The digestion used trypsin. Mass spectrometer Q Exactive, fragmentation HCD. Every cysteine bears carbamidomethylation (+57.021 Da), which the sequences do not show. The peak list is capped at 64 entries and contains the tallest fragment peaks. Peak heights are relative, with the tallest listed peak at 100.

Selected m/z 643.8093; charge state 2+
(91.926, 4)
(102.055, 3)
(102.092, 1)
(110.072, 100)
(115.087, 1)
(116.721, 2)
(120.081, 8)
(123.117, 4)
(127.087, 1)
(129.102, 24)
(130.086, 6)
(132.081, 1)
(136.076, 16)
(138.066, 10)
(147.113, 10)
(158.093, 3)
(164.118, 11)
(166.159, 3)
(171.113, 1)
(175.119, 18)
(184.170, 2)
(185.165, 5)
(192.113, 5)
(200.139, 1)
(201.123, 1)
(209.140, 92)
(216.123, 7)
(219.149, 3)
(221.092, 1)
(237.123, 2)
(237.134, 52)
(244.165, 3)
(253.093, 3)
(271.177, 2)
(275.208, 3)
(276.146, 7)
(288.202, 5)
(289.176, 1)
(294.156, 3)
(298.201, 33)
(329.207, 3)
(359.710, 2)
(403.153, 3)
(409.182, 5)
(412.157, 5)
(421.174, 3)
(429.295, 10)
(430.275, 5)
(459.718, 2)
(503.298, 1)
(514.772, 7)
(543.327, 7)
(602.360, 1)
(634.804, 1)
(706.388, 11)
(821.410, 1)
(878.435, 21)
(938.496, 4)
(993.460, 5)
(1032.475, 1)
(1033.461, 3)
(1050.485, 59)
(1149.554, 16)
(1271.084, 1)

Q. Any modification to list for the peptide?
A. Yes, as follows: deamidation on N4.

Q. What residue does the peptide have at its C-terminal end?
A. R (arginine).

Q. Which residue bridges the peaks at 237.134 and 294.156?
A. The distance between the peaks is 57.022, which fits the residue mass of glycine (G), 57.021.

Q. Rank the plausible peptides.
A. HVGN[Deamidated]GDFEAAIR, probability 99%

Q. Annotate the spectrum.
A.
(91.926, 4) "?"
(102.055, 3) "Imm-E"
(102.092, 1) "?"
(110.072, 100) "Imm-H"
(115.087, 1) "?"
(116.721, 2) "?"
(120.081, 8) "Imm-F"
(123.117, 4) "?"
(127.087, 1) "?"
(129.102, 24) "?"
(130.086, 6) "?"
(132.081, 1) "?"
(136.076, 16) "?"
(138.066, 10) "?"
(147.113, 10) "?"
(158.093, 3) "y1-NH3"
(164.118, 11) "?"
(166.159, 3) "?"
(171.113, 1) "?"
(175.119, 18) "y1"
(184.170, 2) "?"
(185.165, 5) "?"
(192.113, 5) "?"
(200.139, 1) "?"
(201.123, 1) "?"
(209.140, 92) "a2"
(216.123, 7) "?"
(219.149, 3) "?"
(221.092, 1) "?"
(237.123, 2) "?"
(237.134, 52) "b2"
(244.165, 3) "?"
(253.093, 3) "?"
(271.177, 2) "y2-NH3"
(275.208, 3) "?"
(276.146, 7) "b3-H2O"
(288.202, 5) "y2"
(289.176, 1) "?"
(294.156, 3) "b3"
(298.201, 33) "?"
(329.207, 3) "?"
(359.710, 2) "?"
(403.153, 3) "?"
(409.182, 5) "b4"
(412.157, 5) "?"
(421.174, 3) "?"
(429.295, 10) "?"
(430.275, 5) "y4"
(459.718, 2) "?"
(503.298, 1) "?"
(514.772, 7) "?"
(543.327, 7) "?"
(602.360, 1) "?"
(634.804, 1) "p-H2O^2"
(706.388, 11) "y6"
(821.410, 1) "y7"
(878.435, 21) "y8"
(938.496, 4) "?"
(993.460, 5) "y9"
(1032.475, 1) "y10-H2O"
(1033.461, 3) "y10-NH3"
(1050.485, 59) "y10"
(1149.554, 16) "y11"
(1271.084, 1) "?"